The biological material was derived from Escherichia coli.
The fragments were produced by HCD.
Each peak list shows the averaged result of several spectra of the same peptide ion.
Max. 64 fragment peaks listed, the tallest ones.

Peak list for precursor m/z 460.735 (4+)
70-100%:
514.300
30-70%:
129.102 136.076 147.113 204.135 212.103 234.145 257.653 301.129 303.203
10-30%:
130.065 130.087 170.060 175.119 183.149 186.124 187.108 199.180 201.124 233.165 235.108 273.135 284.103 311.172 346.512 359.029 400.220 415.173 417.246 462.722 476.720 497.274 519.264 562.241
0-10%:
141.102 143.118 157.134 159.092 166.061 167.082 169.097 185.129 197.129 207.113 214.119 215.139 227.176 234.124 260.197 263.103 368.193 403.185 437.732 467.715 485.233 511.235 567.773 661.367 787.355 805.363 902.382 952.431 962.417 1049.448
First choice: YHNFKDFINFPNVGK, near certain, 99%
Modified residues: none; Formula: C88H122N22O22; Theoretical neutral mass: 1838.9104 Da; Protein match: Polyphosphate kinase (ppk, P0A7B1); Protein's organism: Escherichia coli
Peaks accounted for:
* 147.113 = y1
* 204.135 = y2
* 303.203 = y3
* 417.246 = y4
* 514.300 = y5
* 257.653 = y5^2+
* 661.367 = y6
* 301.129 = b2
* 415.173 = b3
* 562.241 = b4
* 805.363 = b6
* 403.185 = b6^2+
* 952.431 = b7
* 476.720 = b7^2+
* 129.102 = y1-18
* 130.087 = y1-17
* 186.124 = y2-18
* 187.108 = y2-17
* 400.220 = y4-17
* 497.274 = y5-17
* 787.355 = b6-18
* 467.715 = b7-18^2+
* 273.135 = a2
* 212.103 = internal PN
* 214.119 = internal NV
* 235.108 = internal DF-28
* 263.103 = internal DF
* 311.172 = internal PNV
* 368.193 = internal PNVG
* 136.076 = imm. Y